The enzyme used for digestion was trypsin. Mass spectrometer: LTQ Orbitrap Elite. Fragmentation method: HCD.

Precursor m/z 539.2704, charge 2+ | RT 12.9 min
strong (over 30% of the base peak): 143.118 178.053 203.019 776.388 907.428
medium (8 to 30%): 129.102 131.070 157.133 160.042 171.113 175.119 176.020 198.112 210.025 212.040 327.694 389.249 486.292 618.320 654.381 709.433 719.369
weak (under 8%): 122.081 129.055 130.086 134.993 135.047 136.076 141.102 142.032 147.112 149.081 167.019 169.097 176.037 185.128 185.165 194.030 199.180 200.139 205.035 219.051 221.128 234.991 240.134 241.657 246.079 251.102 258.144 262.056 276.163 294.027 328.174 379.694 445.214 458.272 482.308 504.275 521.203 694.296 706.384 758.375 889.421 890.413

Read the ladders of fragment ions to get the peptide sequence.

The precursor's neutral mass is 1076.526 Da, given m/z 539.2704 and charge 2+.

Beginning at water plus a proton (19.018), read the y ions from the C-terminus:
y1 175.119: +156.101 = R
y2 276.163: +101.044 = T
y3 389.249: +113.086 = L/I
y4 504.275: +115.026 = D
y5 618.320: +114.045 = N
y6 719.369: +101.049 = T
y7 776.388: +57.019 = G
y8 907.428: +131.040 = M
Last y ion to MH+: 170.11 = a gap, perhaps A + V, or G + L/I

Reading, N- to C-terminus: [170.11 Da]MGTNDLTR (unresolved stretches are given as masses). L = Leu or Ile.

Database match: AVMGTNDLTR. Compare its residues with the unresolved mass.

170.11 = AV (calculated 170.106)
Peptide mass: 1076.528 Da (calculated).

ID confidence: high, 99%
Fragment assignments: 143.118 a2, 171.113 b2, 175.119 y1, 276.163 y2, 379.694 y7-H2O 2+, 389.249 y3, 445.214 y8-H2O 2+, 504.275 y4, 618.320 y5, 719.369 y6, 758.375 y7-H2O, 776.388 y7, 889.421 y8-H2O, 907.428 y8